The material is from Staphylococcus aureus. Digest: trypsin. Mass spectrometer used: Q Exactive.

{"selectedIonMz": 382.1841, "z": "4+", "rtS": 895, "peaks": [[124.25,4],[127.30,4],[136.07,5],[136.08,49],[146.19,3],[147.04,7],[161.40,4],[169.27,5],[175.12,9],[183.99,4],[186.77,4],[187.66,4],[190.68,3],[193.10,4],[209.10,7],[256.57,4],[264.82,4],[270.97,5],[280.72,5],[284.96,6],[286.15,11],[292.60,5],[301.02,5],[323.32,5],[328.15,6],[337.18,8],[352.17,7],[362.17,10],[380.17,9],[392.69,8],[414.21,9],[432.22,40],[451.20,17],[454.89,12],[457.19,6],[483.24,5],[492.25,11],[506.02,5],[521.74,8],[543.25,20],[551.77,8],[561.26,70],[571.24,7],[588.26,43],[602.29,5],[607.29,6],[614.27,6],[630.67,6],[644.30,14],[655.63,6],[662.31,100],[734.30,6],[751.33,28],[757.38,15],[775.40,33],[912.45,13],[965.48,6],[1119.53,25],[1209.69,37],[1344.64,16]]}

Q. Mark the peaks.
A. 136.08 = imm(Y), 175.12 = y1, 193.10 = a2, 209.10 = int. HA, 286.15 = y2-17, 380.17 = int. GGQH, 414.21 = y3-18, 432.22 = y3, 451.20 = b12(3+), 454.89 = y12(3+), 483.24 = y8-18(2+), 492.25 = y8(2+), 543.25 = y4-18, 551.77 = y9-18(2+), 561.26 = y4, 614.27 = b6, 644.30 = y5-18, 662.31 = y5, 734.30 = b7-17, 751.33 = b7, 757.38 = y6-18, 775.40 = y6, 912.45 = y7, 965.48 = y8-18, 1344.64 = y12-18

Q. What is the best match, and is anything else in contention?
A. YGGQHAHLTEEQR - almost certain, 99%

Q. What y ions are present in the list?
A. y1, y3, y4, y5, y6, y7, y8 and y12.

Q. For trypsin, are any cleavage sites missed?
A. The peptide contains none.

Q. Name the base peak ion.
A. m/z 662.31 = y5; the last 5 residues (TEEQR), charge 1+.

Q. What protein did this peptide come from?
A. Glutamate--tRNA ligase (gltX, P67021), residues 131 to 143.